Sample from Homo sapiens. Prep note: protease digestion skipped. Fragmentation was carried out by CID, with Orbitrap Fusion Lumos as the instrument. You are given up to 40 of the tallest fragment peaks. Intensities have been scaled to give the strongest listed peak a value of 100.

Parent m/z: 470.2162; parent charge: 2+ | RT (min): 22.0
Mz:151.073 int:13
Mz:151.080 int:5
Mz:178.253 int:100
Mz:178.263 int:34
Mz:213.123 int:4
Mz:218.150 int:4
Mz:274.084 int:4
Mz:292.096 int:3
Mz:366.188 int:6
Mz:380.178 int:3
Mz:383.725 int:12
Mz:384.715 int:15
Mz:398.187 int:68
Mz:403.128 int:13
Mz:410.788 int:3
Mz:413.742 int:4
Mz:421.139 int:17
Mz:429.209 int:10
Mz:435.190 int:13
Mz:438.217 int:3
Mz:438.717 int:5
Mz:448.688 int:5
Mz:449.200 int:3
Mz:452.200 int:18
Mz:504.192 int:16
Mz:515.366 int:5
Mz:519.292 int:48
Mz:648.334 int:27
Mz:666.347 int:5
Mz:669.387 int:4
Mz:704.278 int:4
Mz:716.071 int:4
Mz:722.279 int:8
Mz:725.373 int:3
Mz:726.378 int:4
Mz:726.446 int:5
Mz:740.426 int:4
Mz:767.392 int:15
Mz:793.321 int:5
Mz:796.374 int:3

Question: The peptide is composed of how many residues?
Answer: Its length is 9 residues.

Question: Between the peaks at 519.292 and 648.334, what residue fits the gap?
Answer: The match is glutamate (E): gap 129.042, residue mass 129.043.

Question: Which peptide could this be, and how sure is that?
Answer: GSM(ox)EPGFAK, probability 0.99

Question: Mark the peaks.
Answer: 218.150 [y2] | 274.084 [b3-18] | 292.096 [b3] | 366.188 [y7-64^2+] | 398.187 [y7^2+] | 403.128 [b4-18] | 421.139 [b4] | 438.217 [precursor-64^2+] | 519.292 [y5] | 648.334 [y6] | 722.279 [b7] | 793.321 [b8]

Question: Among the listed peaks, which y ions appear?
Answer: y2, y5, y6 and y7.

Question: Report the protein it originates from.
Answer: Kelch-like protein 11 (KLHL11, Q9NVR0), residues 413 to 421.

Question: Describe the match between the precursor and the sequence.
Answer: A theoretical m/z of 470.2157 puts the error at +1.1 ppm.

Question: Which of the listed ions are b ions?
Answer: b3, b4, b7 and b8.